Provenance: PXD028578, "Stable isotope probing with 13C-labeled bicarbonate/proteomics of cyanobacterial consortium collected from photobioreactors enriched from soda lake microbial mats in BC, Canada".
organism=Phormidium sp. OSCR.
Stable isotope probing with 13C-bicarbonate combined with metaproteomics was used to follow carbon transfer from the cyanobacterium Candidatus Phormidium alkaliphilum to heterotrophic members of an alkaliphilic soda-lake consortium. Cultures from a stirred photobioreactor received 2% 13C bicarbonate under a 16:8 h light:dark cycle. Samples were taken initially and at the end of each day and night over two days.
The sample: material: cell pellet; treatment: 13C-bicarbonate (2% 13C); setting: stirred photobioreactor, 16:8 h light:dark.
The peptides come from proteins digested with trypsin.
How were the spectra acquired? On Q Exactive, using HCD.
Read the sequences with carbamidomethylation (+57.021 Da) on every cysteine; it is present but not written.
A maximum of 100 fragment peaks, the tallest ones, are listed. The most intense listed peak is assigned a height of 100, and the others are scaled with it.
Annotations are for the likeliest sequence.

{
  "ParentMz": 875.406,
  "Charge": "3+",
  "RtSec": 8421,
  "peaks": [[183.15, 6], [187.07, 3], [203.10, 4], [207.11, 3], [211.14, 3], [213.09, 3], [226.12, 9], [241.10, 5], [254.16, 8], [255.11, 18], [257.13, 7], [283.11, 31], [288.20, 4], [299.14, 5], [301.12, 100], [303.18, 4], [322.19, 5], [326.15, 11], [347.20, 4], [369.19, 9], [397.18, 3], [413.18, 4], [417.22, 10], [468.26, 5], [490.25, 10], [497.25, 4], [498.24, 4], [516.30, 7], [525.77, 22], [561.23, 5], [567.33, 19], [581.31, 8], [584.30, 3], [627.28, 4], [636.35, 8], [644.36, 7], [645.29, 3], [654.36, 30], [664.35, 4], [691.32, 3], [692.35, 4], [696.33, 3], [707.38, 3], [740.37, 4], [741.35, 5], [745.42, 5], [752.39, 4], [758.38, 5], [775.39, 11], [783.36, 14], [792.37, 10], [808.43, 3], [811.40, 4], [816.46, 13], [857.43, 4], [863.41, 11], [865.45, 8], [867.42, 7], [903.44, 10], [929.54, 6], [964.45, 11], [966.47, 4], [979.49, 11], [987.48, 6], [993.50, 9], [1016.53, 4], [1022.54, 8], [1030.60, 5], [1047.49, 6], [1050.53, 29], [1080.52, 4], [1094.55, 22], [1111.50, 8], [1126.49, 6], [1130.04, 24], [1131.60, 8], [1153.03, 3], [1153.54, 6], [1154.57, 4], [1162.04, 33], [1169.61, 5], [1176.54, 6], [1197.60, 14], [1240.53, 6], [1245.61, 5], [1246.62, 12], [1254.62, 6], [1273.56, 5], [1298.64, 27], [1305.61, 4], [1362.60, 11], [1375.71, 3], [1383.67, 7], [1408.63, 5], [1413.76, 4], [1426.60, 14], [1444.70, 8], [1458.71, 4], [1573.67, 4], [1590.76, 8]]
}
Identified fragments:
ion	m/z
b4-NH3++	226.12
b2	254.16
SPGG internal	299.14
PGGN internal	326.15
b3	369.19
PGGNA internal	397.18
b4	468.26
b10++	490.25
b11++	525.77
b5	567.33
b6-H2O	636.35
b6	654.36
b14-H2O++	691.32
b8	808.43
b9	865.45
b10	979.49
a11	1022.54
b11	1050.53
b21++	1111.50
Shortlist:
- RPDVVSPGGNAYGEEM[Oxidation]TATCLRDL [90%]
Modified residues: oxidation on M16 | Monoisotopic mass: 2623.2007 Da | Share of listed intensity explained: 23% | Source protein: Allophycocyanin alpha subunit apoprotein (Osc7112_3247, K9VK86) | Residues: 62-85 | Measured neutral mass: 2623.196 Da